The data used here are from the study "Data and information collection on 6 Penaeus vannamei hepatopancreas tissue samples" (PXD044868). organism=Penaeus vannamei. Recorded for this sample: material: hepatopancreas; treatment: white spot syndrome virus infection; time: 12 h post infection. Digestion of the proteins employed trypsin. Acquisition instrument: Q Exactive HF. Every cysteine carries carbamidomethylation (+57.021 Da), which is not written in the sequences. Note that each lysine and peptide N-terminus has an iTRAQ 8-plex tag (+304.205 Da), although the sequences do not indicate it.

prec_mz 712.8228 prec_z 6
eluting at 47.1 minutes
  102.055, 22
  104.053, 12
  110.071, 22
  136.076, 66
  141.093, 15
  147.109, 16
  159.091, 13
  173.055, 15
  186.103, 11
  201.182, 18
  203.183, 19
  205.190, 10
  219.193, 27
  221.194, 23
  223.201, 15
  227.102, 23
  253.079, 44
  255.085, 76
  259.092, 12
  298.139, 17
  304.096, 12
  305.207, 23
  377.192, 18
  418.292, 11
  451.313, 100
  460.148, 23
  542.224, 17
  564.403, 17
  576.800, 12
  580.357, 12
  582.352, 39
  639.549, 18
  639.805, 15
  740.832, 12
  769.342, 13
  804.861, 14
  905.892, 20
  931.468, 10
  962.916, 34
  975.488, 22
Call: NWGHHWNEN[+0.9840]GASDNPCSDIYAGPEAFSEIEMK, low; NWGHHWN[+0.9840]ENGASDNPCSDIYAGPEAFSEIEMK, very low; N[+0.9840]WGHHWNENGASDNPCSDIYAGPEAFSEIEMK, very low
Fragment assignments (first sequence): 102.055: immonium E | 104.053: immonium M | 110.071: immonium H | 136.076: immonium Y | 159.091: immonium W | 298.139: PEA internal | 451.313: y1 | 460.148: PCSD internal | 582.352: y2 | 740.832: b9^2+ | 769.342: b10^2+ | 804.861: b11^2+ | 905.892: b13^2+ | 962.916: b14^2+